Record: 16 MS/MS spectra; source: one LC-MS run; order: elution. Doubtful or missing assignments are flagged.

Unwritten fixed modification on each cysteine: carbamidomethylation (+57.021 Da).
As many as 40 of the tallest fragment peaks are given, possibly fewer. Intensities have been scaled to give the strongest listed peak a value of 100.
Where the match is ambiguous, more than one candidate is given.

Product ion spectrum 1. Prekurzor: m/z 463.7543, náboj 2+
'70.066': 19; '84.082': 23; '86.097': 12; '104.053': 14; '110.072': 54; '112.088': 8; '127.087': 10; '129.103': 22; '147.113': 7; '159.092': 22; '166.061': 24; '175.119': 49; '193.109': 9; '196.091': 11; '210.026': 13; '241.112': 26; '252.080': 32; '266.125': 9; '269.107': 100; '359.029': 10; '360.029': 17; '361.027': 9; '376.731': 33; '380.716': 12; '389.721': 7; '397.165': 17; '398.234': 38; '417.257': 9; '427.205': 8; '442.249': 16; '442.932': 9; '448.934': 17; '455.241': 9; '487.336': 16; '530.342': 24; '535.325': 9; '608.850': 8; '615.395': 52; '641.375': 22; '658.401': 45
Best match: MHQLAK[+43.0058]R, very likely
Molecular formula: C38H67N15O10S | Error: +2.6 ppm | Share of listed intensity explained: 52% | Protein match: NADH-quinone oxidoreductase subunit C (nuoC, A0A0S4KUL7)
Fragment matches:
| m/z | ion |
|---|---|
| 175.119 | y1 |
| 417.257 | y3 |
| 530.342 | y4 |
| 658.401 | y5 |
| 398.234 | y6 2+ |
| 269.107 | b2 |
| 397.165 | b3 |
| 641.375 | y5-NH3 |
| 389.721 | y6-NH3 2+ |
| 241.112 | a2 |
| 455.241 | precursor-NH3 2+ |
| 266.125 | internal HQ |
| 86.097 | immonium L/I |
| 104.053 | immonium M |
| 110.072 | immonium H |
| 112.088 | immonium R-NH3 |

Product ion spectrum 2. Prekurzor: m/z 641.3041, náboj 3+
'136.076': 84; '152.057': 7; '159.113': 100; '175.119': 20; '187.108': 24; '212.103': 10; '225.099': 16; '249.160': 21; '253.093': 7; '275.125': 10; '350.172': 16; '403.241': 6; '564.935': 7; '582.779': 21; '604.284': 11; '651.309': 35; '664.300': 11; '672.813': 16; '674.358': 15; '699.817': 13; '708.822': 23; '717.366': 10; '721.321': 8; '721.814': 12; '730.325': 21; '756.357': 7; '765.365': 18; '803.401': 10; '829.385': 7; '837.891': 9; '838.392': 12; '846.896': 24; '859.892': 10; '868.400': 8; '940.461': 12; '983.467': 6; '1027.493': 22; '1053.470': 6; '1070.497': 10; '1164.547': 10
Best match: [+43.0058]-SVYIDHHSHEGQEGKR, toss-up or SVYIDHHSHEGQEGK[+43.0058]R, long shot
The site of the modification is ambiguous.
Fragment matches for the first candidate:
| m/z | ion |
|---|---|
| 175.119 | y1 |
| 674.358 | y6 |
| 803.401 | y7 |
| 940.461 | y8 |
| 1027.493 | y9 |
| 1164.547 | y10 |
| 582.779 | y10 2+ |
| 651.309 | y11 2+ |
| 708.822 | y12 2+ |
| 765.365 | y13 2+ |
| 846.896 | y14 2+ |
| 564.935 | y14 3+ |
| 699.817 | y12-H2O 2+ |
| 756.357 | y13-H2O 2+ |
| 837.891 | y14-H2O 2+ |
| 212.103 | b2-H2O |
| 225.099 | internal HS |
| 253.093 | internal DH |
| 275.125 | internal HH |
| 136.076 | immonium Y |
| 838.392 | y14-H2O 2+ isotope |

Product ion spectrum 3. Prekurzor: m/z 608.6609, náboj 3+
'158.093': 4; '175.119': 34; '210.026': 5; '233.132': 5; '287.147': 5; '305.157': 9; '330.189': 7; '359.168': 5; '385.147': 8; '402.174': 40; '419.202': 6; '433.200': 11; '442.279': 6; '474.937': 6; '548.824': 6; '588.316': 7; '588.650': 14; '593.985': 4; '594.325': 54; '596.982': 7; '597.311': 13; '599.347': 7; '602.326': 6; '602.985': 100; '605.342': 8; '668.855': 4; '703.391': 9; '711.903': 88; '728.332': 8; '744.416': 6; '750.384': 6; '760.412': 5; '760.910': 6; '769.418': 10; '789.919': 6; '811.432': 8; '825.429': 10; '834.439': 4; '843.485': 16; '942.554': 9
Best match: [+43.0058]-SRDPQTHVVRYPVAR, likely
Fragment matches:
| m/z | ion |
|---|---|
| 175.119 | y1 |
| 442.279 | y4 |
| 605.342 | y5 |
| 548.824 | y9 2+ |
| 599.347 | y10 2+ |
| 711.903 | y12 2+ |
| 474.937 | y12 3+ |
| 769.418 | y13 2+ |
| 287.147 | b2 |
| 402.174 | b3 |
| 728.332 | b6 |
| 433.200 | b7 2+ |
| 789.919 | b13 2+ |
| 825.429 | b14 2+ |
| 158.093 | y1-NH3 |
| 588.316 | y5-NH3 |
| 744.416 | y6-NH3 |
| 843.485 | y7-NH3 |
| 942.554 | y8-NH3 |
| 703.391 | y12-NH3 2+ |
| 760.412 | y13-H2O 2+ |
| 760.910 | y13-NH3 2+ |
| 385.147 | b3-NH3 |
| 602.985 | precursor-NH3 3+ |

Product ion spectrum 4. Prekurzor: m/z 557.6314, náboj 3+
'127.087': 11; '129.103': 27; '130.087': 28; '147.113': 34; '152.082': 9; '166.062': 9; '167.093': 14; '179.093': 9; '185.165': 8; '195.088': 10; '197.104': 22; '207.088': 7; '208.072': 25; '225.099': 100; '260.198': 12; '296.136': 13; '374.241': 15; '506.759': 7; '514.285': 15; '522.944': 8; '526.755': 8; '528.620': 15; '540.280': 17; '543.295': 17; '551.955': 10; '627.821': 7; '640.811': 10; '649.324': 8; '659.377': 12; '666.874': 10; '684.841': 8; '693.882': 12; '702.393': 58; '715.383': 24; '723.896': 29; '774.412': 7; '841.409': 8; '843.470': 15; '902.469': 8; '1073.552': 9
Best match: SHANRFQK[+43.0058]GLDNLK, very likely
Molecular formula: C71H115N25O22 | Error: +4.5 ppm | Share of listed intensity explained: 58% | Protein match: Rubrerythrin (rbr, A0A0S4KSY1)
Fragment matches:
| m/z | ion |
|---|---|
| 147.113 | y1 |
| 260.198 | y2 |
| 374.241 | y3 |
| 659.377 | y6 |
| 723.896 | y12 2+ |
| 528.620 | y13 3+ |
| 225.099 | b2 |
| 296.136 | b3 |
| 841.409 | b7 |
| 506.759 | b8 2+ |
| 649.324 | b11 2+ |
| 129.103 | y1-H2O |
| 130.087 | y1-NH3 |
| 715.383 | y12-NH3 2+ |
| 207.088 | b2-H2O |
| 526.755 | b9-NH3 2+ |
| 640.811 | b11-NH3 2+ |
| 197.104 | a2 |
| 551.955 | precursor-NH3 3+ |

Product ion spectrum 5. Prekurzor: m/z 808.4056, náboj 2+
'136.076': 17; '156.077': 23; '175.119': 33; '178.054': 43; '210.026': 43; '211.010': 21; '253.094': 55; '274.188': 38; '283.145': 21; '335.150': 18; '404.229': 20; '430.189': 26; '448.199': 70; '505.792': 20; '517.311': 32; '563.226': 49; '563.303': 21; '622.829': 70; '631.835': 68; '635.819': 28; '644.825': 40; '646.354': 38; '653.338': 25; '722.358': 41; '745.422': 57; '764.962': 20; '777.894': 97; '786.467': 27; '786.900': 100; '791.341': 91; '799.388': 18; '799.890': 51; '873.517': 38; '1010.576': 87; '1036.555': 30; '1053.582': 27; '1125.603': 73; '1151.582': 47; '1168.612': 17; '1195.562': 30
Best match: [+43.0058]-YFHDHKVEIATGR, long shot or YFHDHK[+43.0058]VEIATGR, long shot
The site of the modification is ambiguous.
Fragment matches for the first candidate:
| m/z | ion |
|---|---|
| 175.119 | y1 |
| 404.229 | y4 |
| 517.311 | y5 |
| 646.354 | y6 |
| 745.422 | y7 |
| 873.517 | y8 |
| 1010.576 | y9 |
| 505.792 | y9 2+ |
| 1125.603 | y10 |
| 563.303 | y10 2+ |
| 631.835 | y11 2+ |
| 622.829 | y11-H2O 2+ |
| 1195.562 | b9-NH3 |
| 799.890 | precursor-NH3 2+ |
| 253.094 | internal HD |
| 136.076 | immonium Y |

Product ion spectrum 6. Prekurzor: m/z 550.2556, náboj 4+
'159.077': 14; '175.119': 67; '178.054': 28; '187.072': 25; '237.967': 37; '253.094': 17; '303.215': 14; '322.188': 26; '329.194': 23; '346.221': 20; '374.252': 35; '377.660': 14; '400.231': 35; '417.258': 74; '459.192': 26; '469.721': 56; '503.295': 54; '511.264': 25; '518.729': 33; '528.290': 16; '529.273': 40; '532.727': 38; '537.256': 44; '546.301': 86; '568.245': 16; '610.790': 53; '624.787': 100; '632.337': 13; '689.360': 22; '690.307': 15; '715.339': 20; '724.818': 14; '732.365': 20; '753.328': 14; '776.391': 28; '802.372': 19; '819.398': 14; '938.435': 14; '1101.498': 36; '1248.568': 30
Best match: IAHDTERDYFMSGEEAK[+43.0058]R, very likely
Molecular formula: C92H140N28O33S | Error: +3.4 ppm | Share of listed intensity explained: 62% | Protein match: ATP-dependent Clp protease proteolytic subunit (clpP, A0A0S4KRV9)
Fragment matches:
| m/z | ion |
|---|---|
| 175.119 | y1 |
| 346.221 | y2 |
| 417.258 | y3 |
| 546.301 | y4 |
| 732.365 | y6 |
| 819.398 | y7 |
| 322.188 | b3 |
| 938.435 | b8 |
| 469.721 | b8 2+ |
| 1101.498 | b9 |
| 1248.568 | b10 |
| 624.787 | b10 2+ |
| 690.307 | b11 2+ |
| 329.194 | y2-NH3 |
| 400.231 | y3-NH3 |
| 528.290 | y4-H2O |
| 529.273 | y4-NH3 |
| 715.339 | y6-NH3 |
| 802.372 | y7-NH3 |
| 724.818 | b12-H2O 2+ |
| 753.328 | b13-H2O 2+ |
| 159.077 | internal GE-CO |
| 187.072 | internal GE |
| 253.094 | internal HD |

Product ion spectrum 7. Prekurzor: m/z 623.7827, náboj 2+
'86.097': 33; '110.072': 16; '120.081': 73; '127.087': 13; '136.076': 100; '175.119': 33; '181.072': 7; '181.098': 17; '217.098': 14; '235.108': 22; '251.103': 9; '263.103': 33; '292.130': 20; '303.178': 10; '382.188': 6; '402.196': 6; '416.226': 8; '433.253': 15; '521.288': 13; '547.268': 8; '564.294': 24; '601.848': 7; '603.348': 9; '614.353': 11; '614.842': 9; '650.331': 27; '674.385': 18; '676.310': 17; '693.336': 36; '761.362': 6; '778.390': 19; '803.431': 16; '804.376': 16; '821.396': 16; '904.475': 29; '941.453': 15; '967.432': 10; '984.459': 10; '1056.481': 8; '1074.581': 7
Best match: FDYQEMSK[+43.0058]R, very likely
Molecular formula: C53H79N15O18S | Error: +4.8 ppm | Share of listed intensity explained: 58% | Protein match: Putative ABC transporter, auxiliary component, ATP-dependent toluene efflux transporter (NITINOP_1574, A0A0S4KRA5)
Fragment matches:
| m/z | ion |
|---|---|
| 175.119 | y1 |
| 433.253 | y3 |
| 564.294 | y4 |
| 693.336 | y5 |
| 821.396 | y6 |
| 984.459 | y7 |
| 263.103 | b2 |
| 416.226 | y3-NH3 |
| 547.268 | y4-NH3 |
| 676.310 | y5-NH3 |
| 804.376 | y6-NH3 |
| 402.196 | y6-H2O 2+ |
| 967.432 | y7-NH3 |
| 235.108 | a2 |
| 292.130 | internal YQ |
| 120.081 | immonium F |
| 136.076 | immonium Y |

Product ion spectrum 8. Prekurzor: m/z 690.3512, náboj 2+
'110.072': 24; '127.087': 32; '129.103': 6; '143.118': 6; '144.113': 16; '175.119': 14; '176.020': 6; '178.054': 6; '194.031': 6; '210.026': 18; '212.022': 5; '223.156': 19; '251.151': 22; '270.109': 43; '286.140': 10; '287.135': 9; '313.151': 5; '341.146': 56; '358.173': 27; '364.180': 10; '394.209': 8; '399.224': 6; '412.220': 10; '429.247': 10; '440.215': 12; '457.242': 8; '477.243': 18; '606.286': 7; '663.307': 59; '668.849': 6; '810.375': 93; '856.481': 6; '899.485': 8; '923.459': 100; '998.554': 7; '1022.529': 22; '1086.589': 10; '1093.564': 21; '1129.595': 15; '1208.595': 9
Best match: K[+43.0058]DAVLFGESQSR, toss-up or [+43.0058]-KDAVLFGESQSR, long shot
The site of the modification is ambiguous.
Protein match: Phosphoribosylformylglycinamidine synthase subunit PurL (purL, A0A0S4KUH1)
Fragment matches for the first candidate:
| m/z | ion |
|---|---|
| 175.119 | y1 |
| 477.243 | y4 |
| 606.286 | y5 |
| 663.307 | y6 |
| 810.375 | y7 |
| 923.459 | y8 |
| 1022.529 | y9 |
| 1093.564 | y10 |
| 1208.595 | y11 |
| 287.135 | b2 |
| 358.173 | b3 |
| 457.242 | b4 |
| 270.109 | b2-NH3 |
| 341.146 | b3-NH3 |
| 440.215 | b4-NH3 |
| 144.113 | a1 |
| 429.247 | a4 |
| 286.140 | internal DAV |
| 399.224 | internal DAVL |

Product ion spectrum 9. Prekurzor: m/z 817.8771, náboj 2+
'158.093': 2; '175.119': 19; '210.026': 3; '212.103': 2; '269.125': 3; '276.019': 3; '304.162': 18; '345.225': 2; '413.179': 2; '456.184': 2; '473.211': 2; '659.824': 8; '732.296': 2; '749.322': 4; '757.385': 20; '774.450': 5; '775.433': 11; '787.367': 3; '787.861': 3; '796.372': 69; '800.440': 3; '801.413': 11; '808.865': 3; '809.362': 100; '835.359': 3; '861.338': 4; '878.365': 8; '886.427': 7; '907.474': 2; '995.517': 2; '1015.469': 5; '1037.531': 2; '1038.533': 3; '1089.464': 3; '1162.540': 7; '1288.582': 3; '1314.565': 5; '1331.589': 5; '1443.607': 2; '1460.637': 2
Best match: [+43.0058]-SGERFEEPNLEER, very likely
Molecular formula: C67H103N21O27 | Error: +3.9 ppm | Share of listed intensity explained: 63% | Protein match: Elongation factor P (efp, A0A0S4KTS0)
Fragment matches:
| m/z | ion |
|---|---|
| 175.119 | y1 |
| 304.162 | y2 |
| 757.385 | y6 |
| 886.427 | y7 |
| 1015.469 | y8 |
| 1162.540 | y9 |
| 659.824 | y10 2+ |
| 473.211 | b4 |
| 749.322 | b6 |
| 878.365 | b7 |
| 1089.464 | b9 |
| 1331.589 | b11 |
| 1460.637 | b12 |
| 158.093 | y1-NH3 |
| 456.184 | b4-NH3 |
| 732.296 | b6-NH3 |
| 861.338 | b7-NH3 |
| 1314.565 | b11-NH3 |
| 1443.607 | b12-NH3 |
| 808.865 | precursor-H2O 2+ |
| 809.362 | precursor-NH3 2+ |
| 212.103 | internal PN |

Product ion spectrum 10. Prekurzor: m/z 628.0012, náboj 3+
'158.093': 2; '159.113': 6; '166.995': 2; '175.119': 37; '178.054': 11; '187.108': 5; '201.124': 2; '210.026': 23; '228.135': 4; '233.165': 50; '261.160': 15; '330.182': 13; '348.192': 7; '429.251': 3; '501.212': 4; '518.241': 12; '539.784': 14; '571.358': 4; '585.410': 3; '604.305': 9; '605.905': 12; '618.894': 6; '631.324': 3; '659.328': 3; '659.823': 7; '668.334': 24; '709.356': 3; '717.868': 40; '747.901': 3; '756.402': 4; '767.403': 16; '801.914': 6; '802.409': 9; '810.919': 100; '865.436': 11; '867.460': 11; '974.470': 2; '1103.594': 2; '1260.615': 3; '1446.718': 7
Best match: FLSVVQEGRPHLPMDR via the M+1 peak, near certain
Molecular formula: C83H133N25O23S | Share of listed intensity explained: 84% | Protein match: Putative Signal peptide peptidase SppA (NITINOP_2880, A0A0S4KTS5)
Fragment matches:
| m/z | ion |
|---|---|
| 175.119 | y1 |
| 518.241 | y4 |
| 631.324 | y5 |
| 865.436 | y7 |
| 539.784 | y9 2+ |
| 604.305 | y10 2+ |
| 668.334 | y11 2+ |
| 717.868 | y12 2+ |
| 767.403 | y13 2+ |
| 810.919 | y14 2+ |
| 867.460 | y15 2+ |
| 261.160 | b2 |
| 348.192 | b3 |
| 158.093 | y1-NH3 |
| 501.212 | y4-NH3 |
| 659.328 | y11-H2O 2+ |
| 659.823 | y11-NH3 2+ |
| 709.356 | y12-NH3 2+ |
| 801.914 | y14-H2O 2+ |
| 802.409 | y14-NH3 2+ |
| 330.182 | b3-H2O |
| 429.251 | b4-H2O |
| 233.165 | a2 |
| 159.113 | internal SV-CO |
| 187.108 | internal SV |
| 201.124 | internal LS |
| 228.135 | internal VQ |

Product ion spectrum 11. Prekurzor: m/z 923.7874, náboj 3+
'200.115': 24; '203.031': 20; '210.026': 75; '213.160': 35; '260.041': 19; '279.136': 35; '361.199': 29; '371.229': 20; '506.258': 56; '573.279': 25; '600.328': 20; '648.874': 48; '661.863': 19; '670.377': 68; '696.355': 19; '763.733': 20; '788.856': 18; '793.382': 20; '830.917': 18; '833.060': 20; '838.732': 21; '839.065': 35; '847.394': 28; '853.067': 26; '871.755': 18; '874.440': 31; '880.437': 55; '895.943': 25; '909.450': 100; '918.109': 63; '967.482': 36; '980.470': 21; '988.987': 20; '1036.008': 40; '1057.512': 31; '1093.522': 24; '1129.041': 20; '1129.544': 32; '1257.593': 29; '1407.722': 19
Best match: no confident match

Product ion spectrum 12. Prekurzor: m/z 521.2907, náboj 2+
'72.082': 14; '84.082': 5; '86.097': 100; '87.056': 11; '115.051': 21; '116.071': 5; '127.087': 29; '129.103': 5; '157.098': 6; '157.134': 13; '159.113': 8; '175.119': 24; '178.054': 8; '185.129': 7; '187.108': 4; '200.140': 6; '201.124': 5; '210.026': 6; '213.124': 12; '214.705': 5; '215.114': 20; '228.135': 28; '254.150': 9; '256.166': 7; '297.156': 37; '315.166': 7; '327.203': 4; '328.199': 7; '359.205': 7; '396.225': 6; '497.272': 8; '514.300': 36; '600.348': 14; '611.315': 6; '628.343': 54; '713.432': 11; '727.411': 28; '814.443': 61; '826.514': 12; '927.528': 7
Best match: [+43.0058]-ALSVNPLER, very likely
Molecular formula: C44H76N14O15 | Error: +5.2 ppm | Share of listed intensity explained: 71% | Protein match: Nmd3 N-terminal domain-containing protein (NITINOP_2749, A0A0S4KWF8)
Fragment matches:
| m/z | ion |
|---|---|
| 175.119 | y1 |
| 514.300 | y4 |
| 628.343 | y5 |
| 727.411 | y6 |
| 814.443 | y7 |
| 927.528 | y8 |
| 115.051 | b1 |
| 228.135 | b2 |
| 315.166 | b3 |
| 497.272 | y4-NH3 |
| 611.315 | y5-NH3 |
| 297.156 | b3-H2O |
| 396.225 | b4-H2O |
| 87.056 | a1 |
| 200.140 | a2 |
| 159.113 | internal SV-CO |
| 187.108 | internal SV |
| 201.124 | internal LS |
| 72.082 | immonium V |
| 86.097 | immonium L/I |

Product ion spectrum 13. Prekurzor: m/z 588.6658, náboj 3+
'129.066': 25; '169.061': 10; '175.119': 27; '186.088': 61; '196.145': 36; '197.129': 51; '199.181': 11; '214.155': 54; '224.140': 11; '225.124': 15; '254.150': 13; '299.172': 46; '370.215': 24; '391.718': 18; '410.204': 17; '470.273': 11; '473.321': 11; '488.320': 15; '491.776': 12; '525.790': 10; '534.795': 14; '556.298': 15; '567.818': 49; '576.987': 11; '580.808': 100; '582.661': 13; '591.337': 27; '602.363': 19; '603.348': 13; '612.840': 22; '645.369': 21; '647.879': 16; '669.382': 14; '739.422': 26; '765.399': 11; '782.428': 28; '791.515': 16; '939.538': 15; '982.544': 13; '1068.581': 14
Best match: no reliable match

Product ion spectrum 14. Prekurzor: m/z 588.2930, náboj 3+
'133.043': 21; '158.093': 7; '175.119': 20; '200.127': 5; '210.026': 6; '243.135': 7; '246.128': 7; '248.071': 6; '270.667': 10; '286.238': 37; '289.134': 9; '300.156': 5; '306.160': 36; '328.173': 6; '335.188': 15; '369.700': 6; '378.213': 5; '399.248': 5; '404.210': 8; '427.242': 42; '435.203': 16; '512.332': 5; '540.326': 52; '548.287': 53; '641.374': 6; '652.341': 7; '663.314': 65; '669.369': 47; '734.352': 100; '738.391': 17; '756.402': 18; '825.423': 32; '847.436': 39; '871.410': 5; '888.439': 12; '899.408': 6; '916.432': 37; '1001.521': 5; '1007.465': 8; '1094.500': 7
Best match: [+43.0058]-RQVLESCLADLEMR, very likely
Molecular formula: C71H123N23O25S2 | Error: +4.0 ppm | Share of listed intensity explained: 86% | Protein match: CBS domain-containing protein (NITINOP_1780, A0A0S4KQN3)
Fragment matches:
| m/z | ion |
|---|---|
| 175.119 | y1 |
| 306.160 | y2 |
| 435.203 | y3 |
| 548.287 | y4 |
| 663.314 | y5 |
| 734.352 | y6 |
| 847.436 | y7 |
| 1007.465 | y8 |
| 1094.500 | y9 |
| 328.173 | b2 |
| 427.242 | b3 |
| 540.326 | b4 |
| 270.667 | b4 2+ |
| 669.369 | b5 |
| 335.188 | b5 2+ |
| 756.402 | b6 |
| 916.432 | b7 |
| 158.093 | y1-NH3 |
| 289.134 | y2-NH3 |
| 652.341 | b5-NH3 |
| 738.391 | b6-H2O |
| 369.700 | b6-H2O 2+ |
| 899.408 | b7-NH3 |
| 399.248 | a3 |
| 512.332 | a4 |
| 641.374 | a5 |
| 888.439 | a7 |
| 243.135 | internal LE |
| 248.071 | internal SC |
| 300.156 | internal LAD |
| 133.043 | immonium C(cam) |

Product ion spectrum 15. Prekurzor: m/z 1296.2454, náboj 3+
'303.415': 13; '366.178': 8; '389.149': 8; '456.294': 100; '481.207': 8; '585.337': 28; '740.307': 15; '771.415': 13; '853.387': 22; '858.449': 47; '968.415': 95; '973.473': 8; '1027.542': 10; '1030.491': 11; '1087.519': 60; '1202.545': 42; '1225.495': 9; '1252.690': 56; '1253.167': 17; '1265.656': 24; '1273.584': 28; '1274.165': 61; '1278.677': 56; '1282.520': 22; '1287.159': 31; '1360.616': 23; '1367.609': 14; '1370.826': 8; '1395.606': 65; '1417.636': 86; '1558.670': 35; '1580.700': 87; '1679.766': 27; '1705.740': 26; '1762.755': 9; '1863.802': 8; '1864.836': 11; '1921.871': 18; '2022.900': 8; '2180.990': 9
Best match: DAMAVDHLDPCGIYFGTTGGQVYGSADGGDSWEPIAR via the M+1 peak, near certain
Molecular formula: C168H245N45O58S2 | Share of listed intensity explained: 77% | Protein match: Exo-alpha-sialidase (NITINOP_1529, A0A0S4KTI6)
Fragment matches:
| m/z | ion |
|---|---|
| 456.294 | y4 |
| 585.337 | y5 |
| 771.415 | y6 |
| 858.449 | y7 |
| 973.473 | y8 |
| 1030.491 | y9 |
| 1087.519 | y10 |
| 1202.545 | y11 |
| 1273.584 | y12 |
| 1360.616 | y13 |
| 1417.636 | y14 |
| 1580.700 | y15 |
| 1679.766 | y16 |
| 1864.836 | y18 |
| 1921.871 | y19 |
| 2180.990 | y22 |
| 389.149 | b4 |
| 740.307 | b7 |
| 853.387 | b8 |
| 968.415 | b9 |
| 1225.495 | b11 |
| 1282.520 | b12 |
| 1395.606 | b13 |
| 1558.670 | b14 |
| 1705.740 | b15 |
| 1762.755 | b16 |
| 1863.802 | b17 |
| 1367.609 | a13 |
| 366.178 | internal DHL |
| 481.207 | internal DHLD |

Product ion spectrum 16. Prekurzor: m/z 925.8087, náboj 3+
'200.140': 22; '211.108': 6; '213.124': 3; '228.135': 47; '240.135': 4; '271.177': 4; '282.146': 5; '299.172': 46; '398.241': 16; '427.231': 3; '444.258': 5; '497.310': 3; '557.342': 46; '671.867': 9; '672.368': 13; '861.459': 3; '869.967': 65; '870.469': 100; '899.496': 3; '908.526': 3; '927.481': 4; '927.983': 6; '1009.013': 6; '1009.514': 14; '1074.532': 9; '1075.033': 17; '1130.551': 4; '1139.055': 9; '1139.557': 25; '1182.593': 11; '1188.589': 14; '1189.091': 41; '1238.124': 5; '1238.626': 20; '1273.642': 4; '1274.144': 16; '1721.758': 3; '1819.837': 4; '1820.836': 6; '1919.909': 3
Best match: NLAVVEMYDPLADRWTGVADLPTAR via the M+2 peak, near certain
Molecular formula: C123H193N33O38S | Share of listed intensity explained: 94% | Protein match: Kelch repeat type 1-containing protein (NITINOP_2079, A0A0S4KX81)
Fragment matches:
| m/z | ion |
|---|---|
| 444.258 | y4 |
| 557.342 | y5 |
| 672.368 | y6 |
| 899.496 | y9 |
| 671.867 | y12 2+ |
| 869.967 | y16 2+ |
| 927.481 | y17 2+ |
| 1009.013 | y18 2+ |
| 1074.532 | y19 2+ |
| 1139.055 | y20 2+ |
| 1188.589 | y21 2+ |
| 1238.124 | y22 2+ |
| 1273.642 | y23 2+ |
| 228.135 | b2 |
| 299.172 | b3 |
| 398.241 | b4 |
| 497.310 | b5 |
| 427.231 | y4-NH3 |
| 861.459 | y16-NH3 2+ |
| 1130.551 | y20-NH3 2+ |
| 211.108 | b2-NH3 |
| 282.146 | b3-NH3 |
| 200.140 | a2 |
| 271.177 | a3 |
| 870.469 | y16 2+ isotope |
| 927.983 | y17 2+ isotope |
| 1009.514 | y18 2+ isotope |
| 1075.033 | y19 2+ isotope |
| 1139.557 | y20 2+ isotope |
| 1189.091 | y21 2+ isotope |
| 1238.626 | y22 2+ isotope |
| 1274.144 | y23 2+ isotope |

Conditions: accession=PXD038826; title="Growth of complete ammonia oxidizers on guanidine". In terms of species, the sample is from Candidatus Nitrospira inopinata. Protein digestion was performed with trypsin. Acquired on Q Exactive HF with HCD.